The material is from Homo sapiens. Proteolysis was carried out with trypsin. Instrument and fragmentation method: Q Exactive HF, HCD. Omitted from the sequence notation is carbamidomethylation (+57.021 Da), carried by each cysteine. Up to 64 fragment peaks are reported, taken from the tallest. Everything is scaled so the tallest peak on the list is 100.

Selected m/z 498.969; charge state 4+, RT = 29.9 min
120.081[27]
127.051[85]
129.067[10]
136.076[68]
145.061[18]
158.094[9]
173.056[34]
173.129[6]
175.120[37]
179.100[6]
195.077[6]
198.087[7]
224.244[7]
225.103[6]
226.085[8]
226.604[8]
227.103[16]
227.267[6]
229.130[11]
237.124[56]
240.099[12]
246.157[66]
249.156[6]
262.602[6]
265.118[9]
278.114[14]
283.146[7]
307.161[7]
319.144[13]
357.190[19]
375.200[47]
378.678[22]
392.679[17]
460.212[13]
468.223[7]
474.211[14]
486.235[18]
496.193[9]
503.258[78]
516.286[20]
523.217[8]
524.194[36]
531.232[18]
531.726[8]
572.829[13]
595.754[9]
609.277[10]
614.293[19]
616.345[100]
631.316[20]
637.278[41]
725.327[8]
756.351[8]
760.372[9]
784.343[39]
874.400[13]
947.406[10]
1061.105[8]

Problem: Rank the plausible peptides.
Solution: GDPECHLFYNEQQEAR
Conf.: 99%

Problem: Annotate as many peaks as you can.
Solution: 120.081 [imm F]; 136.076 [imm Y]; 145.061 [a2+]; 158.094 [y1-NH3+]; 173.056 [b2+]; 175.120 [y1+]; 179.100 [y3-H2O++]; 227.103 [int PE]; 229.130 [y2-NH3+]; 246.157 [y2+]; 278.114 [int YN]; 357.190 [y3-H2O+]; 375.200 [y3+]; 486.235 [y4-NH3+]; 503.258 [y4+]; 524.194 [int PECH]; 614.293 [y5-NH3+]; 631.316 [y5+]; 637.278 [int PECHL]; 784.343 [int PECHLF]; 874.400 [y7+]

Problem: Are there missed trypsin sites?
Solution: No missed cleavages.

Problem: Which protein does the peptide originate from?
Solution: Insulin-like growth factor-binding protein 2 (IGFBP2, P18065), residues 302 to 317.

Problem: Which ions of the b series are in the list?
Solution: b2.